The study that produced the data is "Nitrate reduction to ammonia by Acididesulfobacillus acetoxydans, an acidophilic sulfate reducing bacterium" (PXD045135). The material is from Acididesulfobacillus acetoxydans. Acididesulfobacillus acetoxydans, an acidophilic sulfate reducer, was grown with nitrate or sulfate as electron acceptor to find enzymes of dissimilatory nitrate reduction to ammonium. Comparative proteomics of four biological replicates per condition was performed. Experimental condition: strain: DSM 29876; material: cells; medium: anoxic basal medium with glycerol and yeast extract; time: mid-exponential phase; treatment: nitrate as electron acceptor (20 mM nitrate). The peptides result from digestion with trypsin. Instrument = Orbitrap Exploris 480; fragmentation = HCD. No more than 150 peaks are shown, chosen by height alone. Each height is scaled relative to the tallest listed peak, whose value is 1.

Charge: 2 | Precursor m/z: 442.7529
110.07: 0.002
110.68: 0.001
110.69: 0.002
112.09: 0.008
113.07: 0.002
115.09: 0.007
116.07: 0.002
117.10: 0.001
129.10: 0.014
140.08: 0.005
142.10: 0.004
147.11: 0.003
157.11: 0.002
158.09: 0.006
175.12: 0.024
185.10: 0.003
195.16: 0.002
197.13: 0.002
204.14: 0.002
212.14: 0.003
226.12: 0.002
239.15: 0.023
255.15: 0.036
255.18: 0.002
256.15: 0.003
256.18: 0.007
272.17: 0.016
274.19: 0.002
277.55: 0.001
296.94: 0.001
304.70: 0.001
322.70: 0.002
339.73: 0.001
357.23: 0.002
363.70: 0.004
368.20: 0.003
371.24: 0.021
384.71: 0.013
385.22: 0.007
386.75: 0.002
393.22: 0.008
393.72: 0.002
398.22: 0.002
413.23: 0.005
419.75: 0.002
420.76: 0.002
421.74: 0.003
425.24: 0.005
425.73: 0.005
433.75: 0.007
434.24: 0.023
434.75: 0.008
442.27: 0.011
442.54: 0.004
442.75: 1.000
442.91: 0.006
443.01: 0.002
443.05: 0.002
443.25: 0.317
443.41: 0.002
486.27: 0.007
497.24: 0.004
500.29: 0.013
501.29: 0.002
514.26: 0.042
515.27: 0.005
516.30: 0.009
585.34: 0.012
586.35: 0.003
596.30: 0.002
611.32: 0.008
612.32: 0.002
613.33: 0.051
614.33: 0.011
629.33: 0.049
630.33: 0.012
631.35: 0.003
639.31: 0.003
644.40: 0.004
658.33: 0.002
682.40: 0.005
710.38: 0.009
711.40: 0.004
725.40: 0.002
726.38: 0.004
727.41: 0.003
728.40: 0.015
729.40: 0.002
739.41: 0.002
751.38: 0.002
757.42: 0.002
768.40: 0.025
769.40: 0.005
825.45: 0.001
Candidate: VREEVPR (confident, 99%)
Mods: none
Calculated monoisotopic mass: 883.4876 Da
Precursor error: +4.2 ppm
Matched intensity: 75%
Cleavages seen: 6 of 6
Source protein: N-acyl-L-amino acid amidohydrolase (DEACI_0801, A0A8S0X6S2)
Species: Acididesulfobacillus acetoxydans
Neutral mass: 883.491 Da
Fragment ions:
ion	m/z
imm(R-NH3)	112.09
y1-H2O	157.11
y1-NH3	158.09
y1	175.12
internal VP	197.13
b2-NH3	239.15
y2-NH3	255.15
y2-NH3 iso1	256.15
b2	256.18
y2	272.17
a3	357.23
b3-NH3	368.20
y3	371.24
y6-NH3 2+	384.71
b3	385.22
y6 2+	393.22
y6 2+ iso1	393.72
prec-H2O 2+	433.75
prec-NH3 2+	434.24
prec-NH3 2+ iso1	434.75
prec 2+	442.75
a4	486.27
b4-NH3	497.24
y4	500.29
y4 iso1	501.29
b4	514.26
b4 iso1	515.27
a5	585.34
a5 iso1	586.35
b5-NH3	596.30
y5-H2O	611.32
y5-H2O iso1	612.32
b5	613.33
b5 iso1	614.33
y5	629.33
y5 iso1	630.33
b6	710.38
y6-NH3	768.40
y6-NH3 iso1	769.40